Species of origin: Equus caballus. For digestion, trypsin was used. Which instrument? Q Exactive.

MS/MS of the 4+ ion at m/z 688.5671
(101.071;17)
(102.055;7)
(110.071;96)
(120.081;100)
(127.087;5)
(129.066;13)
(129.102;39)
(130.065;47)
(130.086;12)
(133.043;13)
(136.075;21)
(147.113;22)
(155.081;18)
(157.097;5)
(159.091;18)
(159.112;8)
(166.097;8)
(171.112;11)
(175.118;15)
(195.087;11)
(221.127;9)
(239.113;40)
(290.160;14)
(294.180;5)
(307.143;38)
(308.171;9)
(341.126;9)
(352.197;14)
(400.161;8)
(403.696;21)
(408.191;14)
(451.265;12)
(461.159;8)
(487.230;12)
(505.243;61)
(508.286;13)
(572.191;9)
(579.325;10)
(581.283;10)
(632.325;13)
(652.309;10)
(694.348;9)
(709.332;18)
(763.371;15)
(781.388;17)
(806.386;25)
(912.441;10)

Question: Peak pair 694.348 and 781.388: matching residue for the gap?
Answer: The gap comes to 87.040. The residue that fits is serine (S), residue mass 87.032.

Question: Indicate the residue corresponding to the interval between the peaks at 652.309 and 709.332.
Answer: The gap amounts to 57.023; the matching residue is glycine (G) at residue mass 57.021.

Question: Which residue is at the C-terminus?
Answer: K, that is, lysine.

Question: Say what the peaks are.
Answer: 147.113 is y1; 307.143 is y2; 408.191 is y3; 505.243 is y4; 652.309 is y5; 709.332 is y6; 806.386 is y7; 403.696 is y7^2; 239.113 is b2; 352.197 is b3; 451.265 is b4; 508.286 is b5; 579.325 is b6; 694.348 is b7; 781.388 is b8; 129.102 is y1-18; 130.086 is y1-17; 487.230 is y4-18; 763.371 is b8-18; 127.087 is internal-PG-28; 129.066 is internal-GA; 155.081 is internal-PG; 157.097 is internal-VG; 461.159 is internal-C[Carbamidomethyl]YH; 101.071 is imm(Q); 110.071 is imm(H); 120.081 is imm(F); 133.043 is imm(C(cam)); 136.075 is imm(Y); 159.091 is imm(W)

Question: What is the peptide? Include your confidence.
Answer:
- HTIVGADSVQC[Carbamidomethyl]YHFGWSPGFPTC[Carbamidomethyl]K 99%

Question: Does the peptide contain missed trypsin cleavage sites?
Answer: The peptide contains none.

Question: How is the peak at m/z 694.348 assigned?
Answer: The identity of the m/z 694.348 peak is b7: the first 7 residues (HTIVGAD), charge 1+.

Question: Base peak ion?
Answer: The annotation at m/z 120.081 is imm(F), which stands for the immonium ion of phenylalanine.

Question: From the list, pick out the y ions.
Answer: y1, y2, y3, y4, y5, y6 and y7.